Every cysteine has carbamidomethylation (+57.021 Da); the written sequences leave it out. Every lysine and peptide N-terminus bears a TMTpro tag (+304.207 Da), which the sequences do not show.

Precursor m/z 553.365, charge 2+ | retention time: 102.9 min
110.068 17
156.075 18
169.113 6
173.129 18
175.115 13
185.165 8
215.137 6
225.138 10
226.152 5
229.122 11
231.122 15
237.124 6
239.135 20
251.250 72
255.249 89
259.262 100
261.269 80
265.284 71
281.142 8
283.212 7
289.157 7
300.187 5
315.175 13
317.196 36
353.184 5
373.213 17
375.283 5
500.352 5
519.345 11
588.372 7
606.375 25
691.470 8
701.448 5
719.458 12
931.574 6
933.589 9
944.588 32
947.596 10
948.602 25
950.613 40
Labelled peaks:
y4+ 500.352
b2+ +TI 519.345
b3+ +S 606.375
b4+ +L 719.458
b3-H2O+ 588.372
b4-H2O+ 701.448
a4+ 691.470
Potential peptides:
1) TISLVIR [probable, 90%]
Mods: only the fixed ones
Intensity explained: 8%
Bond coverage: 3 of 6
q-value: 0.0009
Residues whose order the peaks leave open: T1-I2, V5-R7

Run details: The sample comes from Cricetulus griseus. The sample: run type: fraction series; strain: CHO-K1 GS; material: cells; extract: tryptic peptides, high pH reversed-phase fraction; fraction: fraction 4. Proteins were digested with trypsin. Acquisition instrument: timsTOF Pro.